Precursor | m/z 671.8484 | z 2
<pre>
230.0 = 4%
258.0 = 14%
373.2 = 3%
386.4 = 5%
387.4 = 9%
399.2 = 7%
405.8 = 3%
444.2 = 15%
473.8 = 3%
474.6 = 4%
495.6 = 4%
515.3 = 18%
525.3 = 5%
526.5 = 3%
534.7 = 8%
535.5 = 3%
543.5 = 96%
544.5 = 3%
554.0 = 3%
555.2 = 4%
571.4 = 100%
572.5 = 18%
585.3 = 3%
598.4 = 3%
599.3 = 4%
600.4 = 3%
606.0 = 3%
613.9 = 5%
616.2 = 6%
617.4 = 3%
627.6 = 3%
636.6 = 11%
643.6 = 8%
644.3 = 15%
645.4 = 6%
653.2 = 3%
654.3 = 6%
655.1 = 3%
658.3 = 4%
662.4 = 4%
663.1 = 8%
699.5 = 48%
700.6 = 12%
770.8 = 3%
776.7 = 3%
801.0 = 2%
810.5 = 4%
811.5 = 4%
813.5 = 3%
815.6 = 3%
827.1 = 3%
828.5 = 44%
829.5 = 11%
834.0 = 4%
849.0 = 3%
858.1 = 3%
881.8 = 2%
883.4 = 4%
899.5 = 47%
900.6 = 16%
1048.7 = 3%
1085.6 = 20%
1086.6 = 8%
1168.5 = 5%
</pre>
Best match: AWWAEKPGIER
Assignment confidence: 99%
Could also be: none
Precursor mass error: -0.5 ppm | Intensity explained: 74% | Bonds covered: 6 of 10 | Measured neutral mass: 1341.682 Da | Residues whose order the peaks leave open: P7-R11
Ion assignments: 258.0 (b2), 399.2 (y3-H2O), 444.2 (b3), 515.3 (b4), 543.5 (y9 2+), 571.4 (y5), 572.5 (y5 isotope), 636.6 (y10 2+), 644.3 (b5), 645.4 (b5 isotope), 699.5 (y6), 700.6 (y6 isotope), 810.5 (y7-H2O), 828.5 (y7), 829.5 (y7 isotope), 899.5 (y8), 900.6 (y8 isotope), 1085.6 (y9), 1086.6 (y9 isotope)

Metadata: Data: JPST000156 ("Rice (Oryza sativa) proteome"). Organism: Oryza sativa. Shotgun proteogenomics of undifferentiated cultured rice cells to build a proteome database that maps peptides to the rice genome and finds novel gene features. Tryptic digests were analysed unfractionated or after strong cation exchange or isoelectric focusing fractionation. Recorded for this sample: material: undifferentiated cultured cells; extract: tryptic digest. The protein sample was treated with trypsin for digestion. Spectra from LTQ Orbitrap. Low-resolution MS/MS; allow 0.5 m/z on fragment masses.